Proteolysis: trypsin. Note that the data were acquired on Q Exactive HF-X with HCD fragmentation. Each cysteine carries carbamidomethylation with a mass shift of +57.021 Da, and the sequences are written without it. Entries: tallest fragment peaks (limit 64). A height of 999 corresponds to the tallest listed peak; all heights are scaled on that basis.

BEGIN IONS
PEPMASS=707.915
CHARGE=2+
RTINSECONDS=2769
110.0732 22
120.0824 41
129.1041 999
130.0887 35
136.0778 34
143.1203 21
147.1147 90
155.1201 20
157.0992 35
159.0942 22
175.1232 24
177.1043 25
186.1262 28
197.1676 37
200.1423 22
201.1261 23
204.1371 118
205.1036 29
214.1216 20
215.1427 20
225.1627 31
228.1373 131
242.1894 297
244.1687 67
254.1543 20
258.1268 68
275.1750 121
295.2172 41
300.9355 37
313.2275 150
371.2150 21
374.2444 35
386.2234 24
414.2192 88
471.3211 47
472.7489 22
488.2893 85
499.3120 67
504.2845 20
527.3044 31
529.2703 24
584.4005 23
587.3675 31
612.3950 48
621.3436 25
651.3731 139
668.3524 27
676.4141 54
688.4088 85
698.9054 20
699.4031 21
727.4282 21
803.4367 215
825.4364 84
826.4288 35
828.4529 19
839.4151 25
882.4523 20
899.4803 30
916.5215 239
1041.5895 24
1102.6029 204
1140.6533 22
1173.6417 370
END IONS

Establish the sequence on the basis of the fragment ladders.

With m/z 707.915 and charge 2+, the precursor has a neutral mass of 1413.815 Da.

y series, C-terminal end first, starting from the mass of water plus a proton (19.018):
y1 147.1147: +128.0969 = K
y2 204.1371: +57.0224 = G
y3 275.1750: +71.0379 = A
y4 374.2444: +99.0694 = V
y5 488.2893: +114.0449 = N
y7 688.4088: +200.1195 = a gap (could be L/I + S, or T + V, in either order)
y8 803.4367: +115.0279 = D
y9 916.5215: +113.0848 = L/I
y10 1102.6029: +186.0814 = W
y11 1173.6417: +71.0388 = A
Interval from the last y ion to the full peptide (MH+): 241.18 = a gap (could be K + L/I, in either order)

b ladder, starting at 1.007 for a proton, read from the N-terminus:
b2 242.1894: +241.1821 = a gap (could be K + L/I, in either order)
b3 313.2275: +71.0381 = A
b4 499.3120: +186.0845 = W
b5 612.3950: +113.0830 = L/I
b6 727.4282: +115.0332 = D
b ion 1041.5895: +314.1613 = a gap (could be K + W, in either order)
b ion 1140.6533: +99.0638 = V
Final b -> MH+ less water: 256.16 = a gap (could be K + Q, in either order)

The steps fix [241.1821 Da]AWLD[200.1195 Da]NVAGK, where a mass stands for residues that they leave open. Leu and Ile weigh the same, so both are written L.

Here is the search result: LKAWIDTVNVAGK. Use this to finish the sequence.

241.1821: LK, 241.179 by calculation
200.1195: TV, 200.116 by calculation
Whole peptide: calculated 1413.798 Da, measured 1413.815.

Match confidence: 0.99
Annotated peaks: y1-H2O = 129.1041, y1-NH3 = 130.0887, y1 = 147.1147, Imm-W = 159.0942, y2-H2O = 186.1262, KA internal = 200.1423, TV internal = 201.1261, y2 = 204.1371, VN internal = 214.1216, b2-NH3 = 225.1627, VAG internal = 228.1373, b2 = 242.1894, AW internal = 258.1268, y3 = 275.1750, b3-H2O = 295.2172, b3 = 313.2275, AWI internal = 371.2150, y4 = 374.2444, KAW internal = 386.2234, y5 = 488.2893, b4 = 499.3120, a5 = 584.4005, b5 = 612.3950, y12++ = 651.3731, y7 = 688.4088, precursor-H2O++ = 698.9054, precursor-NH3++ = 699.4031, b6 = 727.4282, y8 = 803.4367, y9 = 916.5215, b9 = 1041.5895, y10 = 1102.6029, b10 = 1140.6533, y11 = 1173.6417